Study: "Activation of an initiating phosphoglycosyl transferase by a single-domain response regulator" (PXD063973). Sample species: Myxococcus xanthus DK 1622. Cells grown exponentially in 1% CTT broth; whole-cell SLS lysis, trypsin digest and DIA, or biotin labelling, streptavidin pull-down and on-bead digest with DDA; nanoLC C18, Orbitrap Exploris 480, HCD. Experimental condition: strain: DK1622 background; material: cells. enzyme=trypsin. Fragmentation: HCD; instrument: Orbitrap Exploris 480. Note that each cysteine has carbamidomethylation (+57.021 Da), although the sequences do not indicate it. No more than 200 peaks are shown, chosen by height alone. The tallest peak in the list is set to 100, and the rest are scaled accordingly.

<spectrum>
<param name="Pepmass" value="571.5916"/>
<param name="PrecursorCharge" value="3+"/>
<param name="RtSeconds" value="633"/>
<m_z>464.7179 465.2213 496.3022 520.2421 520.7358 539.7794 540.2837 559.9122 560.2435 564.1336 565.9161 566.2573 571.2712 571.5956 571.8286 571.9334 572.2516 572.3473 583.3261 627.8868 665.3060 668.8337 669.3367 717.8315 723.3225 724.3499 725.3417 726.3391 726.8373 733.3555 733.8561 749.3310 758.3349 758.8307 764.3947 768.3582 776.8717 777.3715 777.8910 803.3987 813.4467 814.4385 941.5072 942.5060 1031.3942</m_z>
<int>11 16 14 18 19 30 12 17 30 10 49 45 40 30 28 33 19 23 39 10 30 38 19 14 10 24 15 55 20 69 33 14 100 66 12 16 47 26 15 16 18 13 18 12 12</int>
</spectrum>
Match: CSEGNSHQMVSHALR
Posterior probability: 0.99
Modifications: only the fixed ones; Monoisotopic mass: 1711.7519 Da; Error: +0.6 ppm; Explained intensity: 44%; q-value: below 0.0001; Taxon: Myxococcus xanthus; Order taken from the database: G4-S6, M9-V10, H12-R15
Matched peaks:
ion	m/z
y4	496.3022
y9^2	539.7794
y9^2+i	540.2837
precursor-17^3	565.9161
precursor^3	571.5956
precursor^3+i	571.9334
y5	583.3261
y12^2	668.8337
y12^2+i	669.3367
y13-18^2	724.3499
y13^2	733.3555
y13^2+i	733.8561
y14-17^2	768.3582
y14^2	776.8717
y14^2+i	777.3715
y7	813.4467
y8	941.5072
y8+i	942.5060